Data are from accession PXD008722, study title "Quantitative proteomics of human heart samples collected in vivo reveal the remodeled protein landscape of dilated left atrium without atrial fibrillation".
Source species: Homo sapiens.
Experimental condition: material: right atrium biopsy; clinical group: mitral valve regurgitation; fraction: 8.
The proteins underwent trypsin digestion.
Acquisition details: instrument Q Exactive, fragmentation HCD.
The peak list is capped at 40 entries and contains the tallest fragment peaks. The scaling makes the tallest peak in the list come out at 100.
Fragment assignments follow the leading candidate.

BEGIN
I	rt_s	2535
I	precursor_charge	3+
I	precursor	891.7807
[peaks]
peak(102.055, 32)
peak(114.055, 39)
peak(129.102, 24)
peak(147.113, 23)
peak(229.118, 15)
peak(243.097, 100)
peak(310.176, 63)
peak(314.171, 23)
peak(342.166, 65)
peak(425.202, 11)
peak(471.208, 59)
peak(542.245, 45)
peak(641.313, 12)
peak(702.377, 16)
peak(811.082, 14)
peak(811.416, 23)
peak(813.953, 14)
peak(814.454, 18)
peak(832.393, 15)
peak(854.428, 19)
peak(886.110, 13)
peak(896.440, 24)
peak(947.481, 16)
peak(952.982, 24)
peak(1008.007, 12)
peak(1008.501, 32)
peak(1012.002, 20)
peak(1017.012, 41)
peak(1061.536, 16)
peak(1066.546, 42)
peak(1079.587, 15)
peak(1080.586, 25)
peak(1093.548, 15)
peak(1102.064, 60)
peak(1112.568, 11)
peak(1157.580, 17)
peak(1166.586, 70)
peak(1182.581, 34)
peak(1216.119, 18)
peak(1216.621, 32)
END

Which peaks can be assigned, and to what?
* 102.06 = immonium E
* 114.06 = b1
* 129.10 = y1-H2O
* 147.11 = y1
* 229.12 = EV internal
* 243.10 = b2
* 310.18 = y2
* 314.17 = a3
* 342.17 = b3
* 425.20 = y3
* 471.21 = b4
* 542.25 = b5
* 641.31 = b6
* 811.08 = y20+++
* 811.42 = y20+++ M+1
* 832.39 = y13++
* 886.11 = precursor-NH3+++
* 896.44 = y14++
* 952.98 = y15++
* 1008.01 = y16-H2O++
* 1008.50 = y16-NH3++
* 1017.01 = y16++
* 1066.55 = y17++
* 1093.55 = y18-NH3++
* 1102.06 = y18++
* 1157.58 = y19-H2O++
* 1166.59 = y19++
* 1182.58 = b20++
* 1216.12 = y20++
* 1216.62 = y9-H2O

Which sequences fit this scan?
* [Acetyl]-AEVEAVQLKEEGNRHFQLQDYK (prob. 0.99)